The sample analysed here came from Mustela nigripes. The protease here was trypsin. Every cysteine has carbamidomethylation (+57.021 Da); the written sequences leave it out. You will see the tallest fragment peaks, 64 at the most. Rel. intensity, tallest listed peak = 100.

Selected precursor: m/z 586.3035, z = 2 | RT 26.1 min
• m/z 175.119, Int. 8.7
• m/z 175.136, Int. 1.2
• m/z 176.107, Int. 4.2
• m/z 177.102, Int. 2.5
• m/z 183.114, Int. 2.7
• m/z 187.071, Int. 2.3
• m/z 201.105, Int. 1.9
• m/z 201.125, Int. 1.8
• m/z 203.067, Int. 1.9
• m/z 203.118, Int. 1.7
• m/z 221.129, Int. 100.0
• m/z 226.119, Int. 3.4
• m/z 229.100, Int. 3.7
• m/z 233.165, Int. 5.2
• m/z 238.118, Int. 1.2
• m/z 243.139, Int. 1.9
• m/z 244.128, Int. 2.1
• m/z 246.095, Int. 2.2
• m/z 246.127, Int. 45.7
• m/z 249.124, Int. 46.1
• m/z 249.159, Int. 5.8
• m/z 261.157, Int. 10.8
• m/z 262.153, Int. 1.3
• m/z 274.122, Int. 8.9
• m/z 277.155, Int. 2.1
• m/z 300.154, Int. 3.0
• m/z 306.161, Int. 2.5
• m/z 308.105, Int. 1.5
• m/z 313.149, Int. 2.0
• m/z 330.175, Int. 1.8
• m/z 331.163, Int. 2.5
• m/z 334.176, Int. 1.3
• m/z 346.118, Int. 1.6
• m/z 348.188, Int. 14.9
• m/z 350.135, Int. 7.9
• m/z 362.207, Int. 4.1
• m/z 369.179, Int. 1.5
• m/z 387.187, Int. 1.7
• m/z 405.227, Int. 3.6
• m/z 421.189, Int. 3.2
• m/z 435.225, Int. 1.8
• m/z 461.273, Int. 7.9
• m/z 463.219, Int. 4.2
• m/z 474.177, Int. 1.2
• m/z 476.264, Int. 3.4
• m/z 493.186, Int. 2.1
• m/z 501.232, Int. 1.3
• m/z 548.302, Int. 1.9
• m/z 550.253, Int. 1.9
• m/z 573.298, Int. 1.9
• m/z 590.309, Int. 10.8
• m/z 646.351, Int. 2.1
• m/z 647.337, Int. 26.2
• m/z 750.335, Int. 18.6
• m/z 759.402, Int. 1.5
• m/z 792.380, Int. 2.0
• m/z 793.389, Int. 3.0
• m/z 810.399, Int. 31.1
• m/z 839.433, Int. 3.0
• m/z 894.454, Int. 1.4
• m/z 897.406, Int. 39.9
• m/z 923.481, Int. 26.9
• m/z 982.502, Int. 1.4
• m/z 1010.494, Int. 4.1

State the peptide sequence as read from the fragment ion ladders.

The uncharged mass of the precursor at m/z 586.3035 (2+) is 1170.592 Da.

Stepping through the y ions from the C-terminus, beginning from water plus a proton (19.018):
y2 261.157: +242.139 = a gap consistent with E + L/I, or K + N
y3 348.188: +87.031 = S
y4 461.273: +113.085 = L/I
y5 590.309: +129.036 = E
y6 647.337: +57.028 = G
y7 810.399: +163.062 = Y
y8 923.481: +113.082 = L/I
Spacing between the final y ion and MH+: 248.12 = a gap consistent with F + T

b series, read from the N-terminus, beginning at a proton (1.007):
b2 249.124: +248.117 = a gap consistent with F + T
b3 362.207: +113.083 = L/I

What the steps support is <248.117>LYGELS<242.139>; they leave the rest open. Read L as L or I.

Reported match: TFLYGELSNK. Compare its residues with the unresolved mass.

248.117 = TF (calculated 248.116)
242.139 = NK (calculated 242.138)
Peptide mass: 1170.592 Da (calculated).

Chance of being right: 99%
Assigned peaks: 261.16 (y2) | 348.19 (y3) | 461.27 (y4) | 590.31 (y5) | 647.34 (y6) | 810.40 (y7) | 923.48 (y8) | 249.12 (b2) | 362.21 (b3) | 244.13 (y2-NH3) | 330.18 (y3-H2O) | 331.16 (y3-NH3) | 792.38 (y7-H2O) | 221.13 (a2) | 183.11 (internal LS-H2O) | 187.07 (internal GE) | 201.13 (internal LS) | 249.16 (internal LY-CO) | 277.16 (internal LY) | 300.15 (internal GEL) | 334.18 (internal LYG) | 350.14 (internal YGE) | 387.19 (internal GELS) | 463.22 (internal LYGE)
Another precursor seems to contribute: CLFCNAVMR/2 at m/z 585.76, with 175.12 (y1) | 274.12 (b2) | 306.16 (y2) | 405.23 (y3) | 421.19 (b3) | 476.26 (y4) | 750.34 (y6) | 897.41 (y7) | 1010.49 (y8)